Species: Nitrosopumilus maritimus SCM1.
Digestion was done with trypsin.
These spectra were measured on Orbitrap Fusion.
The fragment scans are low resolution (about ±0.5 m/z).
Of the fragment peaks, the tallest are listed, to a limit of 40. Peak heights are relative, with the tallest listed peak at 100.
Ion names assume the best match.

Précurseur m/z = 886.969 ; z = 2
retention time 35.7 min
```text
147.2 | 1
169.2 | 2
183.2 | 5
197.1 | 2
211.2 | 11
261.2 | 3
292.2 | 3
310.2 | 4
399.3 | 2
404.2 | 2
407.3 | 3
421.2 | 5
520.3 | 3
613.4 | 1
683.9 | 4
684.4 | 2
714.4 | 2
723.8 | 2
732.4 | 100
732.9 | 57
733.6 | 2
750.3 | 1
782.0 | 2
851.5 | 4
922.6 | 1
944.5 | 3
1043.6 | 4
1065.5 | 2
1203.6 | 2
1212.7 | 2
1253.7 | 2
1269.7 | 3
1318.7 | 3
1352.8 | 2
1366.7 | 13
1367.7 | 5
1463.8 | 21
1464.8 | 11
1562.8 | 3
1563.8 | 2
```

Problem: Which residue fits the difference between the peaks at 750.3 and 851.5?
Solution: The interval measures 101.2 and matches threonine (T), residue mass 101.0.

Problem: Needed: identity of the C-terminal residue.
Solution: K, that is, lysine.

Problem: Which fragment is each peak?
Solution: 147.2 is y1, 261.2 is y2, 421.2 is y3, 520.3 is y4, 750.3 is y6, 851.5 is y7, 1065.5 is y9, 1212.7 is y10, 1269.7 is y11, 1366.7 is y12, 683.9 is y12^2, 1463.8 is y13, 732.4 is y13^2, 1562.8 is y14, 211.2 is b2, 310.2 is b3, 407.3 is b4, 922.6 is b9, 1253.7 is b12, 1352.8 is b13, 404.2 is y3-17, 292.2 is b3-18, 183.2 is a2, 1367.7 is y12+i, 1464.8 is y13+i, 1563.8 is y14+i

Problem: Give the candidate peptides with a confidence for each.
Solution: LPVPPGFTITTEVC(+57.02)NK (confidence 0.99)

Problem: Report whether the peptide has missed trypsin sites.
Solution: No, none.

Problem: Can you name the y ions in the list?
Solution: y1, y2, y3, y4, y6, y7, y9, y10, y11, y12, y13 and y14.

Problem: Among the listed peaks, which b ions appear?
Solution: b2, b3, b4, b9, b12 and b13.